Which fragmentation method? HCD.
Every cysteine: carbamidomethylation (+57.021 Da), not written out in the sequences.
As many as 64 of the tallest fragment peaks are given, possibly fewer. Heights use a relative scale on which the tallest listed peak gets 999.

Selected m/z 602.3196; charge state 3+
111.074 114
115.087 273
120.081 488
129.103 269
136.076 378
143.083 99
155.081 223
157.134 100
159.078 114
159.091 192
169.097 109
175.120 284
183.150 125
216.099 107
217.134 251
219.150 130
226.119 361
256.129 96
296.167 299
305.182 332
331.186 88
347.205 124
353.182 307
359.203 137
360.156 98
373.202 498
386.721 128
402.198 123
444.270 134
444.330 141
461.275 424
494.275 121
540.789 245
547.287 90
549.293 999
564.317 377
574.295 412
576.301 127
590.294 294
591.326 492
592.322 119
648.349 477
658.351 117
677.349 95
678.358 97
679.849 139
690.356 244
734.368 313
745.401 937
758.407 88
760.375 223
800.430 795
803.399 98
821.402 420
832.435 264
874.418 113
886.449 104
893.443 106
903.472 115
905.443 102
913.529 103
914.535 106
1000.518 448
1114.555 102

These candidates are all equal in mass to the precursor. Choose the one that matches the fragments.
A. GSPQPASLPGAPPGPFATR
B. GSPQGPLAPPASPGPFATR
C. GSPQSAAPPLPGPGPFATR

Candidate B.

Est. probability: 99%
Interpreted peaks: [(120.08, "immonium F"), (155.08, "GP internal"), (159.08, "AS internal"), (169.10, "AP internal"), (175.12, "y1"), (226.12, "PQ internal"), (256.13, "PAS internal"), (296.17, "y5^2"), (347.21, "y3"), (353.18, "PPAS internal"), (373.20, "y7^2"), (494.28, "y4"), (549.29, "y11^2"), (564.32, "PQGPLA internal"), (574.30, "y5-NH3"), (576.30, "y12-NH3^2"), (591.33, "y5"), (648.35, "y6"), (690.36, "b8-H2O"), (745.40, "y7"), (832.44, "y8"), (886.45, "y9-NH3"), (903.47, "y9"), (1000.52, "y10")]